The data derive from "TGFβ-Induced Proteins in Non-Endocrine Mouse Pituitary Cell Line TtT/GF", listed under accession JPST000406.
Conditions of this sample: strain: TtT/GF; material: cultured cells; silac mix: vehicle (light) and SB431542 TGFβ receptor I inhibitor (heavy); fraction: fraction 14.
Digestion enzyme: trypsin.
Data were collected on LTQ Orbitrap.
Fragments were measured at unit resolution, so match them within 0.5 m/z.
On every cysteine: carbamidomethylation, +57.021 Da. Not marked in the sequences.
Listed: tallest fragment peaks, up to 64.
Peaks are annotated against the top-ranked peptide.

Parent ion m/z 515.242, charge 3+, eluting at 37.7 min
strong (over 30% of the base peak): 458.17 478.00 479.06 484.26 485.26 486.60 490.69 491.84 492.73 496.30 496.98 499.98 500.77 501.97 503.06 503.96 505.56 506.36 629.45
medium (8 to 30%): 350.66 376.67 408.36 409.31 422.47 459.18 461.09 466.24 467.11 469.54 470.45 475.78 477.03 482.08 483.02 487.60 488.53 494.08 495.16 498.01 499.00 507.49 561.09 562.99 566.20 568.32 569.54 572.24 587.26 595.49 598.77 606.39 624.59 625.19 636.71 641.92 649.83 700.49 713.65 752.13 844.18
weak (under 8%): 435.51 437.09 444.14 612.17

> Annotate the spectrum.
409.31 is y3 +IDR(+6.02); 572.24 is y4 +Y; 629.45 is y5 +G; 700.49 is y6 +A; 494.08 is y10++; 458.17 is b9++; 486.60 is b10++ +G; 568.32 is b11++ +Y; 612.17 is y5-NH3

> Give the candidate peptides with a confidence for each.
YPHCTGGAAGYIDR(+6.02) (0.99)

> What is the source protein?
Heparan-alpha-glucosaminide N-acetyltransferase (Hgsnat, Q3UDW8), residues 452 to 465.